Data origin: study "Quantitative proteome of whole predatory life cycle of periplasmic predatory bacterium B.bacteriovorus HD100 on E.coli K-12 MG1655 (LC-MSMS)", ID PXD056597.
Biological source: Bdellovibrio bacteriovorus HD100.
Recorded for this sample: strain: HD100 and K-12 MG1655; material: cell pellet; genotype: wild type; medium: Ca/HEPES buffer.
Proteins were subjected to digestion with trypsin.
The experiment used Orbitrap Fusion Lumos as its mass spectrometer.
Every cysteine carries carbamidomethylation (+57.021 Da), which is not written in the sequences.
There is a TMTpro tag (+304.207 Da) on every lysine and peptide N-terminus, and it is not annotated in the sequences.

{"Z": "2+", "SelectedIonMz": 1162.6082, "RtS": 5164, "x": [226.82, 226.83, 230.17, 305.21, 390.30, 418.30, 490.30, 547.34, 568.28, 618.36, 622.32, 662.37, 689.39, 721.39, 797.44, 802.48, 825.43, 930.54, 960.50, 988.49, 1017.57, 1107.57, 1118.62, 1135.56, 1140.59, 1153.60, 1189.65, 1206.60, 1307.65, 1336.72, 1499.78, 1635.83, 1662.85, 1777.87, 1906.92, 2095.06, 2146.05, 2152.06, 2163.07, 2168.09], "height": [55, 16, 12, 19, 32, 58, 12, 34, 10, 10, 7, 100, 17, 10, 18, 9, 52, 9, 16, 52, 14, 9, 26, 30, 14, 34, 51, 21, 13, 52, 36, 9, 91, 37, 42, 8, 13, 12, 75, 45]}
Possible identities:
* IEDYYFATSQLAQTTLR | 99%
PTMs: only the fixed ones
Molecular formula: C99[13C]7H163N23[15N]2O33
Intensity explained: 76%
Bond coverage: 13 of 16
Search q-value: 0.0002
Protein match: Band 7 protein (Bd2304, Q6MKS9)
Location: 99-115
Neutral mass: 2323.202 Da
Order taken from the database: T14-R17
Peak identities:
490.30 y4
618.36 y5
689.39 y6
802.48 y7
930.54 y8
1017.57 y9
1118.62 y10
1189.65 y11
1336.72 y12
1499.78 y13
1662.85 y14
1777.87 y15
1906.92 y16
418.30 b1
547.34 b2
662.37 b3
825.43 b4
988.49 b5
1135.56 b6
1206.60 b7
1307.65 b8
1635.83 b11
390.30 a1
797.44 a4
960.50 a5
1107.57 a6
1153.60 p-H2O++
305.21 whole tag